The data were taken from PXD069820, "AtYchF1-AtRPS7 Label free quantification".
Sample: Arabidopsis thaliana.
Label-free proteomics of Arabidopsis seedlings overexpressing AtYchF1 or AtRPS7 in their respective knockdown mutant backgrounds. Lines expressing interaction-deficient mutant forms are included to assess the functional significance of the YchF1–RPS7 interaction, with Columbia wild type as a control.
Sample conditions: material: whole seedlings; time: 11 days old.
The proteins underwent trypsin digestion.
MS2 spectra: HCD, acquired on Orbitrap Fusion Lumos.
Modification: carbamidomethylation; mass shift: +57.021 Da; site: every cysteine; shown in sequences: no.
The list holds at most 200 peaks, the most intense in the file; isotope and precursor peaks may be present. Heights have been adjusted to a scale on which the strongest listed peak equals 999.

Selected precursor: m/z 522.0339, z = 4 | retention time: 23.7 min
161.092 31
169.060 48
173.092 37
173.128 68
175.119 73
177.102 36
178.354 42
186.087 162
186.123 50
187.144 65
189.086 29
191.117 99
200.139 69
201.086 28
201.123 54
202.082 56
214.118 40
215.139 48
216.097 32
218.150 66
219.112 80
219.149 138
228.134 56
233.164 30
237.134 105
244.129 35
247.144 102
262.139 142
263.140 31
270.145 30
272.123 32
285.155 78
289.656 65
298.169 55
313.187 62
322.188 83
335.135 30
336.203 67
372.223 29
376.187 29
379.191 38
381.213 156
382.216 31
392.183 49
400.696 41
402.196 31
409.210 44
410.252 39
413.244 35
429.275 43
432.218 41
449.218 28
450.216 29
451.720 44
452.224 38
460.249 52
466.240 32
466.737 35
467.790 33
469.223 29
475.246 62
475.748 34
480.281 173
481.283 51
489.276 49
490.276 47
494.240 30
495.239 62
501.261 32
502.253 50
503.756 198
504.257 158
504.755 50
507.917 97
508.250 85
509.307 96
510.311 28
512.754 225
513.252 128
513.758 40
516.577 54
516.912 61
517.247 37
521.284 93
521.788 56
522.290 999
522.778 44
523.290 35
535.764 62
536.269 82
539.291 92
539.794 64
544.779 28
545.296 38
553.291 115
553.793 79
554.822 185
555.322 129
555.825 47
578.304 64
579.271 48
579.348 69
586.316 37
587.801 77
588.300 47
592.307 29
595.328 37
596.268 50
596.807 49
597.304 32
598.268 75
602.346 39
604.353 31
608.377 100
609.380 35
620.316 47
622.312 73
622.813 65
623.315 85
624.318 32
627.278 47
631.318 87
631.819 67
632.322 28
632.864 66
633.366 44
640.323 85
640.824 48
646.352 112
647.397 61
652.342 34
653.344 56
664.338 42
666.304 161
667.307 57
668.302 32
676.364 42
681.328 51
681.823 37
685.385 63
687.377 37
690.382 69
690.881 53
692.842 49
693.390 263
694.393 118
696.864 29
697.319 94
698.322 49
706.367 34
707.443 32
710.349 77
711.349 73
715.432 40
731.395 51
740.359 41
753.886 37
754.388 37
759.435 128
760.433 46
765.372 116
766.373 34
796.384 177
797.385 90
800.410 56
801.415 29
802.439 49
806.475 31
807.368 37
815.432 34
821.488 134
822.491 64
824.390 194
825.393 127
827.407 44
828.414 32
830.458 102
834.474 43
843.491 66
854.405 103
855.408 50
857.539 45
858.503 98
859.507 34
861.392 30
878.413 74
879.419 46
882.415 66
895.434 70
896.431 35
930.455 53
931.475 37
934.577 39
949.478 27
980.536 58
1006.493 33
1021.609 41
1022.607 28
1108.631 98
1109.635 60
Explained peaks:
- y2, 218.150
- y3, 381.213
- y4, 480.281
- y5, 579.348
- y6, 693.390
- y7, 806.475
- y9, 980.536
- b9, 949.478
- b9++, 475.246
- b10++, 503.756
- b11++, 553.291
- b12++, 596.807
- b13++, 640.323
- b14++, 696.864
- b15++, 753.886
- y2-H2O, 200.139
- y2-NH3, 201.123
- y6-NH3, 676.364
- b9-H2O, 931.475
- b9-H2O++, 466.240
- b9-NH3++, 466.737
- b10-NH3++, 495.239
- b11-NH3++, 544.779
- b12-H2O++, 587.801
- b13-H2O++, 631.318
- int(GVS), 244.129
- int(DGV), 272.123
- int(VGQ), 285.155
- int(NVV), 313.187
- int(VHV), 336.203
- int(SSIN), 402.196
- y3 13C, 382.216
- b9++ 13C, 475.748
- y4 13C, 481.283
- b10++ 13C, 504.257
- b10++ 13C2, 504.755
- b11++ 13C, 553.793
- b12-H2O++ 13C, 588.300
- b12++ 13C, 597.304
- b13-H2O++ 13C, 631.819
- b13-H2O++ 13C2, 632.322
- b13++ 13C, 640.824
- y6 13C, 694.393
- b15++ 13C, 754.388
Matches:
1) KVHVGQGQDGVSSINVVYAK (confident)
Modified residues: none
Mass error: +2.4 ppm
Intensity explained: 22%
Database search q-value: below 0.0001
Protein: Jacalin-related lectin 33 (JAL33, O04311)
Protein positions: 26-45
Protein's organism: Arabidopsis thaliana